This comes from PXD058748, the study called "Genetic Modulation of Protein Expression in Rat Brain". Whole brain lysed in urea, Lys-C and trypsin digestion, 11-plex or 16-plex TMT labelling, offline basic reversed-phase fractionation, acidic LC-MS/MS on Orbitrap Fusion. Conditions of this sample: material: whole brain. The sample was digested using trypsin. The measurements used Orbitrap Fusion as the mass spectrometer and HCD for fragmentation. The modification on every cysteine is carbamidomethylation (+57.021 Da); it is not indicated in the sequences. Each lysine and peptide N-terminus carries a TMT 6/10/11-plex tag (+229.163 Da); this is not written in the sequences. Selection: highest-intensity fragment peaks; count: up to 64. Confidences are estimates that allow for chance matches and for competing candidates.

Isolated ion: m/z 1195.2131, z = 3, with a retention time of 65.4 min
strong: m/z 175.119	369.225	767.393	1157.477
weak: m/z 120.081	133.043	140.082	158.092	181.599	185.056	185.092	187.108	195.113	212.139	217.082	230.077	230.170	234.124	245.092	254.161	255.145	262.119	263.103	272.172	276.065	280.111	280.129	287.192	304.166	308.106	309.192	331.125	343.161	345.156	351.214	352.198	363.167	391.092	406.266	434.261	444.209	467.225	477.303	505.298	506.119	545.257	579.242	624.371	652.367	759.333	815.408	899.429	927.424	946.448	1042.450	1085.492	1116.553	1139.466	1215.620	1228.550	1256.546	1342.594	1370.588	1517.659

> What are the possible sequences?
GFAFDCDDVNFTTDNLCFVGLMSMIDPPR
Confidence: confident, 99%
Could also be: nothing close

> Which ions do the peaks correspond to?
y1 (175.119), y2 (272.172), y3 (369.225), y7 (815.408), y8 (946.448), y10 (1116.553), y11 (1215.620), b1 (287.192), b2 (434.261), b3 (505.298), b4 (652.367), b5 (767.393), b6 (927.424), b7 (1042.450), b8 (1157.477), b9 (1256.546), b10 (1370.588), b11 (1517.659), y1-NH3 (158.092), y2-H2O (254.161), y2-NH3 (255.145), y3-H2O (351.214), y3-NH3 (352.198), y4-NH3 (467.225), b8-H2O (1139.466), a2 (406.266), a3 (477.303), a4 (624.371), a6 (899.429), a9 (1228.550), a10 (1342.594), int. PP (195.113), int. TD (217.082), int. DN (230.077), int. NF-CO (234.124), int. NF (262.119), int. FD (263.103), int. DC (276.065), int. CF-CO (280.111), int. FVG (304.166), int. CF (308.106), int. TDN (331.125), int. DNL (343.161), int. NFT-H2O (345.156), int. NFT (363.167), int. DCD (391.092), int. TDNL (444.209), int. DCDD (506.119), imm F (120.081), imm C(cam) (133.043), tag ion (230.170)

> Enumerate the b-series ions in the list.
b1, b2, b3, b4, b5, b6, b7, b8, b9, b10 and b11.

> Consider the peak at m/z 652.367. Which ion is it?
The peak at m/z 652.367 belongs to b4, i.e. the first 4 residues (GFAF), charge 1+.

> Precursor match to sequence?
We calculate m/z 1195.2116, so the error is +1.2 ppm.

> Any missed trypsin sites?
No.